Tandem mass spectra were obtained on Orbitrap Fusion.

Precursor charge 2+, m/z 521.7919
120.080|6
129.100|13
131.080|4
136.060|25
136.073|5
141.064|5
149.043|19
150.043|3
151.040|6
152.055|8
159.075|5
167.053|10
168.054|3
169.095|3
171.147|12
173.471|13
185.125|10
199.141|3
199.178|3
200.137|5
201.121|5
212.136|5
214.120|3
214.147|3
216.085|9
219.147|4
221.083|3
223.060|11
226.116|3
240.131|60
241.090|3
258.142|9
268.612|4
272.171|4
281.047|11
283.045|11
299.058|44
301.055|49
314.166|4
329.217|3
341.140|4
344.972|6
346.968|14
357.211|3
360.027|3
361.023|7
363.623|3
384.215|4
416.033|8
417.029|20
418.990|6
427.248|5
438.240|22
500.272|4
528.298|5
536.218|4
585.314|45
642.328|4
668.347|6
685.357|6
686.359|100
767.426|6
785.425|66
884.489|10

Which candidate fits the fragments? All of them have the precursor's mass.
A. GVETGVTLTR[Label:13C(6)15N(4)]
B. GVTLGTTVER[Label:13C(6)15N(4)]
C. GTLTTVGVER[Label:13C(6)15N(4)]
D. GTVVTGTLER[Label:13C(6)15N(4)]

The answer is D. The matched b and y ions number 1 for A, 4 for B, 5 for C and 11 for D.

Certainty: 99%
Labelled peaks: y6 686.359 | y7 785.425 | b3-H2O 240.131 | y5 585.314 | VV-CO internal 171.147 | y1 185.125 | y8 884.489 | b3 258.142 | y6-H2O 668.347 | y7-H2O 767.426 | y3 427.248 | b2 159.075 | TV internal 201.121 | y4 528.298 | b2-H2O 141.064 | y2 314.166 | a2 131.080 | y7-H2O++ 384.215 | VV internal 199.141 | a4 329.217 | b4 357.211